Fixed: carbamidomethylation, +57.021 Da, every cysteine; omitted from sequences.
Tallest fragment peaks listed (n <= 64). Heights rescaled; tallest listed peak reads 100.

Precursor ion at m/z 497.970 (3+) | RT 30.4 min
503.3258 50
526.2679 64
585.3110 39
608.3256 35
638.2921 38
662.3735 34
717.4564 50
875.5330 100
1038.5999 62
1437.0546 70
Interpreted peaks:
y(4)	503.33
y(6) +TI	717.46
y(8) +SA	875.53
y(9) +Y	1038.60
Peptide call: VLQLYSATILSKR
Chance of being right: 0.90
Modifications: none
Molecular formula: C68H118N18O19
Calculated monoisotopic mass: 1490.8821 Da
Bonds covered: 4 of 12
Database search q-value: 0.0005

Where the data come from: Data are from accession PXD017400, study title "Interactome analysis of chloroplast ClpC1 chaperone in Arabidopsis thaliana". The sample material stems from Arabidopsis thaliana. The sample was digested using trypsin. The instrument was Q Exactive.